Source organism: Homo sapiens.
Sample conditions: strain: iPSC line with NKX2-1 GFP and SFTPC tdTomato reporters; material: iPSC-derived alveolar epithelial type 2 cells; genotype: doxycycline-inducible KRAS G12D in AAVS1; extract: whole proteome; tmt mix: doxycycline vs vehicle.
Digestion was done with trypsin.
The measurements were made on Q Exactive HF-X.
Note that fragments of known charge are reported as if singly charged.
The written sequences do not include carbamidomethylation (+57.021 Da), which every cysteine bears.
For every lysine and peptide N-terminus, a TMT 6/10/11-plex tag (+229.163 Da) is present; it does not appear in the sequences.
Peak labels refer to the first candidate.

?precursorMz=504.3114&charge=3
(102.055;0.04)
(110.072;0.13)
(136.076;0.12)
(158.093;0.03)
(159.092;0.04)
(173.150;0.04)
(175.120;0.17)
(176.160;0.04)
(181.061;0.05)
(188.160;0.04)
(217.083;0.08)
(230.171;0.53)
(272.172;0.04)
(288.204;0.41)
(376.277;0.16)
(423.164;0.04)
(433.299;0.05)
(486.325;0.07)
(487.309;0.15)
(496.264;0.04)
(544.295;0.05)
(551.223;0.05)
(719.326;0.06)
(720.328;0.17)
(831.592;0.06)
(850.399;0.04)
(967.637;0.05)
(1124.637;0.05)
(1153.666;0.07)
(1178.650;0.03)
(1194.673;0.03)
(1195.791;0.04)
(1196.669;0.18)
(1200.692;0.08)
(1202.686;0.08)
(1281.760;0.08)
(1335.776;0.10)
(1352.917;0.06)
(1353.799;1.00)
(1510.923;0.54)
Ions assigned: y1 +K 376.28, y4 +SFK 967.64, b3 +GQE 544.30, p 1510.92, immonium E 102.06, cleaved tag 230.17
Peptide call: GQESFKK, 90%
Mods: only the fixed ones
Calculated mass: 1509.9124 Da
Backbone bonds with an ion: 2 of 6
Protein's organism: Homo sapiens
Measured neutral mass: 1509.912 Da
Stretches of unproven order: G1-E3, S4-K6